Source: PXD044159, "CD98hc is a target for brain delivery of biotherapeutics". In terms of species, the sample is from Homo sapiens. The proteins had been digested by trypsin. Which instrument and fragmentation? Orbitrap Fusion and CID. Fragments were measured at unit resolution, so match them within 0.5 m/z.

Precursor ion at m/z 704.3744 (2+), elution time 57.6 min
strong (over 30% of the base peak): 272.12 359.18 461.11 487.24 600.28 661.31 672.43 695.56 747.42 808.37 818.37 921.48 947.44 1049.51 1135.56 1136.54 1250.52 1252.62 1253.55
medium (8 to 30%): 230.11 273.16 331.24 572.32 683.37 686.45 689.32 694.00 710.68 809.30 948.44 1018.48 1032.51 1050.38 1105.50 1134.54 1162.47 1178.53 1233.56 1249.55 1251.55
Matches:
#1 [+229.1629]-EQLFAEASGAR (secure, 99%)
Calculated mass: 1406.7357 Da
Error: -1.0 ppm
Explained intensity: 62%
Cleavages seen: 10 of 10
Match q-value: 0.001
Protein match: von Willebrand factor A domain-containing protein 1 (VWA1, Q6PCB0)
Residues: 122-132
Precursor neutral mass: 1406.734 Da
Peak annotations: 461.11 y5, 661.31 y7, 808.37 y8, 921.48 y9, 1049.51 y10, 359.18 b1, 487.24 b2, 600.28 b3, 747.42 b4, 818.37 b5, 947.44 b6, 1018.48 b7, 1105.50 b8, 1162.47 b9, 1233.56 b10, 1032.51 y10-17, 572.32 a3, 1134.54 a9, 331.24 a1 or y7^2, 695.56 precursor-18^2, 809.30 y8 13C, 948.44 b6 13C, 1050.38 y10 13C